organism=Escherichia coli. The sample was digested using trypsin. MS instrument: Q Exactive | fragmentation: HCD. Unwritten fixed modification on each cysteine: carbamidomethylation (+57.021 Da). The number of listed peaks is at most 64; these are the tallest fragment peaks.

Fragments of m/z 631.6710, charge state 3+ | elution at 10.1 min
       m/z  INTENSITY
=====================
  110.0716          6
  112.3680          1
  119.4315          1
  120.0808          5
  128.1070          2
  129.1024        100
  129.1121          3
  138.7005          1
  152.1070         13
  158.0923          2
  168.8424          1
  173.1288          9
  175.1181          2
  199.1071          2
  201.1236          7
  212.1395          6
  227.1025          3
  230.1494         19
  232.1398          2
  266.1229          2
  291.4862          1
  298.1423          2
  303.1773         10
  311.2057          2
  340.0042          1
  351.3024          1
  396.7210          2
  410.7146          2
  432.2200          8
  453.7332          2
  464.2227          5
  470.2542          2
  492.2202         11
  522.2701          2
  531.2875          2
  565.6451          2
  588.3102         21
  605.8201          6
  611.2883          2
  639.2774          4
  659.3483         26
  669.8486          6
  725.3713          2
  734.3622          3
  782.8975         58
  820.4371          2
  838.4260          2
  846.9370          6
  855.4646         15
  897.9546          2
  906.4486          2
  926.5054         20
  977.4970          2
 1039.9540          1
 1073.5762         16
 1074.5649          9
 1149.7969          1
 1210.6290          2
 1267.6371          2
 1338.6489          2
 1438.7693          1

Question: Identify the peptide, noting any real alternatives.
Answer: VTKPEAGHFAK[+68.0262]AGVEAGR
How sure: 99%

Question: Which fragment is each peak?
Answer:
110.07 immonium H
120.08 immonium F
129.11 immonium R
158.09 y1-NH3+
173.13 a2+
175.12 y1+
199.11 int(PE-CO)
201.12 b2+
212.14 int(TK-H2O)
227.10 int(PE)
230.15 int(TK)
232.14 y2+
266.12 int(AGH)
303.18 y3+
311.21 b3-H2O+
410.71 b8++
432.22 y4+
492.22 int(PEAGH)
522.27 y15+++
531.29 y5+
588.31 y6+
605.82 y11++
659.35 y7+
669.85 y13++
725.37 y14-H2O++
734.36 y14++
782.90 y15++
820.44 b8+
846.94 y16++
855.46 y8+
926.51 y9+
1073.58 y10+
1210.63 y11+
1267.64 y12+